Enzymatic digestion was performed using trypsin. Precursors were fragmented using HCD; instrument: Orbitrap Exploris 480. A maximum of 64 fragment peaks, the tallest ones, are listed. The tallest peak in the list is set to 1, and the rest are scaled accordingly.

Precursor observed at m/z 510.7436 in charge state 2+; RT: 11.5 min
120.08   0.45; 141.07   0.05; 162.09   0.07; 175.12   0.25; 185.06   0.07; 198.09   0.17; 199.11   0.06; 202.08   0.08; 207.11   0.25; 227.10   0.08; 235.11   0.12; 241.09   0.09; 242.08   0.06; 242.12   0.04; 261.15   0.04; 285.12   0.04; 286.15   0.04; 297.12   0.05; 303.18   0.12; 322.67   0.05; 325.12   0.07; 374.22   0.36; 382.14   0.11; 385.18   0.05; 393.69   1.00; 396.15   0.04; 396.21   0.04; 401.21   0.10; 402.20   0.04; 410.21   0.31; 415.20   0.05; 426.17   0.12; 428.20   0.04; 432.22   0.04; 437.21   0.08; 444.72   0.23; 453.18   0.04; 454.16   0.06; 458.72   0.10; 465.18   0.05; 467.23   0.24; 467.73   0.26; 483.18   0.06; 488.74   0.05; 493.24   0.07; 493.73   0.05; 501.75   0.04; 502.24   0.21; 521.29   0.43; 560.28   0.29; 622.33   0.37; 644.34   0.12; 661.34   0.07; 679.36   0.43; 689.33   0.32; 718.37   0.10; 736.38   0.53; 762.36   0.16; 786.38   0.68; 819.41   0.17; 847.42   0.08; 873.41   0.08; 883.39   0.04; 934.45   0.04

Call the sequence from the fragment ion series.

The neutral mass of the precursor (m/z 510.7436, 2+) is 1019.473 Da.

We read the y series from the C-terminus, starting from water plus a proton (19.018):
y1 175.12: +156.10 = R
y3 432.22: +257.10 = a gap consistent with A + W, or E + Q
y4 560.28: +128.06 = Q
y5 689.33: +129.05 = E
y6 786.38: +97.05 = P
y7 873.41: +87.03 = S
Beyond the last y ion, up to the whole peptide (MH+): 147.07 = F

That gives FSPEQ<257.10>R; these steps do not settle the rest.

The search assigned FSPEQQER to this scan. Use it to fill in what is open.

QE weighs 257.101, for the gap of 257.10.
Whole peptide: calculated 1019.467 Da, measured 1019.473.

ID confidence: confident
Fragment matches: 120.08 imm. F; 175.12 y1+; 207.11 a2+; 235.11 b2+; 286.15 y2-H2O+; 385.18 y6-NH3++; 393.69 y6++; 432.22 y3+; 437.21 y7++; 560.28 y4+; 689.33 y5+; 786.38 y6+; 873.41 y7+